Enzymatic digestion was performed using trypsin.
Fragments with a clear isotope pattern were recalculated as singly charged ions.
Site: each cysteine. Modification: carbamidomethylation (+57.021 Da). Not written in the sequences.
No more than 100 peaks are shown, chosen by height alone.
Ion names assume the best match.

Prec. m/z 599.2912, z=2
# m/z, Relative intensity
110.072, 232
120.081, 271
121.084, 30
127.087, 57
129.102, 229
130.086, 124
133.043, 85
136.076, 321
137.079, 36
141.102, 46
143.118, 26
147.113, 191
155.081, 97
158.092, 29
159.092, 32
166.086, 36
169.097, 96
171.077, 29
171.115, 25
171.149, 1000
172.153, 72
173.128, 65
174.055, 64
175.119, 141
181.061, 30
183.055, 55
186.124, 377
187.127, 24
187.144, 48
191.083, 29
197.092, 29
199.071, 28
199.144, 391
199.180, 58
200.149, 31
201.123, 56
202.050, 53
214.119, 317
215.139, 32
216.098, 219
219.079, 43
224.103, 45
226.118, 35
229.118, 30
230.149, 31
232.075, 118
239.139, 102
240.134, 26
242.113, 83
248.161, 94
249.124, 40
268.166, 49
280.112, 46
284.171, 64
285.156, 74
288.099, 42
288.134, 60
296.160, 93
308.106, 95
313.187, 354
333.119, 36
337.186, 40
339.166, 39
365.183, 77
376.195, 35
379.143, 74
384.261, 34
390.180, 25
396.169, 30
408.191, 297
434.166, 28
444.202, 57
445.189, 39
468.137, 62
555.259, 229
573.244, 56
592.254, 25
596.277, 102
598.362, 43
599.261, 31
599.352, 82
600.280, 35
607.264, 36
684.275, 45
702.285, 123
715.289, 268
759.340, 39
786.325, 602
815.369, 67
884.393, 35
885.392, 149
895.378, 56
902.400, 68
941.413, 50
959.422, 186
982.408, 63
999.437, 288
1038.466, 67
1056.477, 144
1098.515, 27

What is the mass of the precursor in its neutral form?
Mass (neutral) 1196.568 Da, computed as (m/z − 1.00728) × 2.

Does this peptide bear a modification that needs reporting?
No, none to report.

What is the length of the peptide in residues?
It contains 10 residues.

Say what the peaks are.
Imm-F = 120.081 | Imm-F 13C = 121.084 | y1-H2O = 129.102 | y1-NH3 = 130.086 | Imm-C(cam) = 133.043 | y1 = 147.113 | a2 = 171.149 | a2 13C = 172.153 | internal VN-CO = 186.124 | internal VN-CO 13C = 187.127 | b2 = 199.144 | b2 13C = 200.149 | internal VN = 214.119 | y2-H2O = 230.149 | internal AC = 232.075 | y2 = 248.161 | internal CF-CO = 280.112 | internal NVA = 285.156 | b3-NH3 = 296.160 | internal CF = 308.106 | b3 = 313.187 | internal ACF = 379.143 | y3-H2O = 390.180 | y3 = 408.191 | internal NVAC = 445.189 | internal CFC = 468.137 | y4 = 555.259 | y5 = 715.289 | y6 = 786.325 | y7 = 885.392 | y8-NH3 = 982.408 | y8 = 999.437 | y9 = 1098.515

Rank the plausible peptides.
VVNVACFCTK 99%